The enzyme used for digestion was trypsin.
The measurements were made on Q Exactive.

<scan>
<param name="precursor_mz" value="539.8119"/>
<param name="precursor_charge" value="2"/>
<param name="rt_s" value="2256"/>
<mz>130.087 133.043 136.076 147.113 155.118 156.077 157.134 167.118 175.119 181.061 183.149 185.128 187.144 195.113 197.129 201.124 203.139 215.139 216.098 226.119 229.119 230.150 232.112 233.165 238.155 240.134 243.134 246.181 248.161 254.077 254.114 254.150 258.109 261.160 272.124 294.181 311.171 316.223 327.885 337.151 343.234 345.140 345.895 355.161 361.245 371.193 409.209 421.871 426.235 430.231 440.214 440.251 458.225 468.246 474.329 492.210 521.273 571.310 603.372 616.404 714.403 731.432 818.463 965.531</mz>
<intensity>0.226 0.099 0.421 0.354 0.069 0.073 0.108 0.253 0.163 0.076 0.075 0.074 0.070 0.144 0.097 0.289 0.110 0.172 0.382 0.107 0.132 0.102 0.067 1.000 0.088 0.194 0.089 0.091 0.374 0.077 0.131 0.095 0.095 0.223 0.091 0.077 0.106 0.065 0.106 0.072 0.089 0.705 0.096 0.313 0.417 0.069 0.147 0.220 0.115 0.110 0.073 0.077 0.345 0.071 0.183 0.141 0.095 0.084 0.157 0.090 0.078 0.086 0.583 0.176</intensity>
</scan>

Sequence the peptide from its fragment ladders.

The precursor is at m/z 539.8119, its charge is 2+, and its neutral mass is 1077.609 Da.

Reading the y ions from the C-terminus, with water plus a proton (19.018) as the start:
y1 147.113: +128.095 = K
y2 248.161: +101.048 = T
y3 361.245: +113.084 = L/I
y4 474.329: +113.084 = L/I
y5 603.372: +129.043 = E
y6 731.432: +128.060 = Q
y7 818.463: +87.031 = S
y8 965.531: +147.068 = F
Subtract the last y ion from the whole peptide (MH+): 113.09 = L/I

The assignment is IFSQEILTK, and calculation gives its mass as 1077.607 Da. The ladders do not distinguish L from I.

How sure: firm
Assignments:
233.165 a2
345.140 internal SQE
818.463 y7
361.245 y3
248.161 y2
147.113 y1
458.225 internal SQEI
130.087 y1-NH3
261.160 b2
474.329 y4
965.531 y8
603.372 y5
492.210 internal FSQE
230.150 y2-H2O
343.234 y3-H2O
731.432 y6
714.403 y6-NH3
371.193 internal QEI